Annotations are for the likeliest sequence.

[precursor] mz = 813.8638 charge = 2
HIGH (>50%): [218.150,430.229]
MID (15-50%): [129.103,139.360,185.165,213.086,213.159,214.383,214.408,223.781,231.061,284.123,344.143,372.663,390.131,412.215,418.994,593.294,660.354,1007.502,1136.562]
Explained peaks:
218.150 → y_2
430.229 → y_4
593.294 → y_5
1007.502 → y_9
231.061 → b_2
344.143 → b_3
129.103 → y_1-H2O
412.215 → y_4-H2O
213.086 → int. PD
284.123 → int. PDA
Likeliest peptide: DDLM(+15.99)EALTEYPDAK - 99%
Modified residues: oxidation on M4
Elemental formula: C69H107N15O28S
Precursor error: -0.0 ppm
Matched intensity: 54%
Cleavages seen: 6 of 13
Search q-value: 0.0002
Residues whose order the peaks leave open: M4-E5, A6-E9, P11-D12, A13-K14

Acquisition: Species listed for the study: Bos taurus and Mus musculus. Recorded for this sample: material: retina serial section; section number: 1. Proteins were subjected to digestion with trypsin. Instrument: Q Exactive HF (fragmentation by HCD).